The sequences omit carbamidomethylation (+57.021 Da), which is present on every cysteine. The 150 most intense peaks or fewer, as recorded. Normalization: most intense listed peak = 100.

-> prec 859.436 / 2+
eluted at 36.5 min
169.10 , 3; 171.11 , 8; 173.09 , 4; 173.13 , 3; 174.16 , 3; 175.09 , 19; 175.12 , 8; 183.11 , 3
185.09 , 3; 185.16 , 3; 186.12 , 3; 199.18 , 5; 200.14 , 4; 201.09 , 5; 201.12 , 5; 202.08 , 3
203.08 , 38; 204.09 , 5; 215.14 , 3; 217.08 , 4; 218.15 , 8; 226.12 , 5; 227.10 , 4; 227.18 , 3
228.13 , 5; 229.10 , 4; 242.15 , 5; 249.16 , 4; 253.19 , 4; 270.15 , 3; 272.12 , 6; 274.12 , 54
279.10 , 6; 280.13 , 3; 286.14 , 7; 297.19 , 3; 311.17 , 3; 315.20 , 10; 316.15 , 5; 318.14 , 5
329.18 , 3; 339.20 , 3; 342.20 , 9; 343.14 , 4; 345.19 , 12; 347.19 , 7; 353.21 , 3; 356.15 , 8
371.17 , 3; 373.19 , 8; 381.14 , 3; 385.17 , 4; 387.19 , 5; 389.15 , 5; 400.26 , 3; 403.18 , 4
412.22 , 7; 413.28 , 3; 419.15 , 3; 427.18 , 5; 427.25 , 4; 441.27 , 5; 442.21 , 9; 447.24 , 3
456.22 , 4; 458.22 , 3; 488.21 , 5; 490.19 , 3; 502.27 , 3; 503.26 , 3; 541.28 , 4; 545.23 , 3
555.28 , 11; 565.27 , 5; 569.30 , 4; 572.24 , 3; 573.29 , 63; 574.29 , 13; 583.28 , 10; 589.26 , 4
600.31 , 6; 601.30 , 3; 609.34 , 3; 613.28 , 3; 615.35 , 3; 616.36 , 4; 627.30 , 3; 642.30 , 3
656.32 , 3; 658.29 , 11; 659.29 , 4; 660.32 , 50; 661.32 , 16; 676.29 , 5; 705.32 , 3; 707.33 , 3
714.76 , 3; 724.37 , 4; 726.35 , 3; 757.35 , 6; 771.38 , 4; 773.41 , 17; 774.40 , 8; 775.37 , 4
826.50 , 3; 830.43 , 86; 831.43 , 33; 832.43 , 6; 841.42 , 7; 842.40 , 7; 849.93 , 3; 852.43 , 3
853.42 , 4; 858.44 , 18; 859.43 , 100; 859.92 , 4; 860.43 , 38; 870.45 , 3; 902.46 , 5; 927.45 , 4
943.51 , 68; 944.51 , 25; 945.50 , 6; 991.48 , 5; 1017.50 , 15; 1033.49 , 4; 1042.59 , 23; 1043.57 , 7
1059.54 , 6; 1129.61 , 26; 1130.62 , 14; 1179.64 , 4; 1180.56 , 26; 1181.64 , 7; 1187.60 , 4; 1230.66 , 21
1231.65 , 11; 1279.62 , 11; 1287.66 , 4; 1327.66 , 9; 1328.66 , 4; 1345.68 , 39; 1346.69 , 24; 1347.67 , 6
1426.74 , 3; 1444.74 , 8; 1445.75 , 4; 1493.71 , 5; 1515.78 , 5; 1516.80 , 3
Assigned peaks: 171.11 -> int AV, 173.09 -> int EA-CO, 175.09 -> a2+, 185.09 -> int SP, 200.14 -> y2-H2O+, 201.09 -> int EA, 201.12 -> y2-NH3+, 203.08 -> b2+, 217.08 -> int DT, 218.15 -> y2+, 227.10 -> int PE, 274.12 -> b3+, 286.14 -> int AVD, 316.15 -> int VDT, 329.18 -> y3-H2O+, 345.19 -> a4+, 347.19 -> y3+, 356.15 -> int PEE, 373.19 -> b4+, 387.19 -> int AVDT, 403.18 -> int VDTS, 427.18 -> int PEEA, 458.22 -> y4-H2O+, 488.21 -> b5+, 555.28 -> y5-H2O+, 573.29 -> y5+, 574.29 -> y5+ iso1, 589.26 -> b6+, 658.29 -> b7-H2O+, 659.29 -> b7-H2O+ iso1, 660.32 -> y6+, 661.32 -> y6+ iso1, 676.29 -> b7+, 757.35 -> b8-H2O+, 773.41 -> y7+, 830.43 -> y8+, 831.43 -> y8+ iso1, 832.43 -> y8+ iso2, 859.43 -> precursor++, 927.45 -> b10-H2O+, 943.51 -> y9+, 944.51 -> y9+ iso1, 945.50 -> y9+ iso2, 1042.59 -> y10+, 1129.61 -> y11+, 1130.62 -> y11+ iso1, 1230.66 -> y12+, 1231.65 -> y12+ iso1, 1327.66 -> y13-H2O+, 1328.66 -> y13-H2O+ iso1, 1345.68 -> y13+, 1346.69 -> y13+ iso1, 1426.74 -> y14-H2O+, 1444.74 -> y14+, 1445.75 -> y14+ iso1, 1515.78 -> y15+
Proposed peptides:
- AMAVDTSVLGLSPEEAK (almost certain)
Bonds covered: 13 of 16 | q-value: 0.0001 | Order not shown by the fragments: A1-M2, P13-E14, A16-K17

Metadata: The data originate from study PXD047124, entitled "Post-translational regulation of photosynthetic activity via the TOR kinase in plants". Species: Nicotiana benthamiana. Recorded for this sample: material: leaf; treatment: biotin labelling; time: 2 h; extract: streptavidin enrichment of biotinylated proteins. Digested with trypsin. Spectra were recorded on Q Exactive using HCD fragmentation.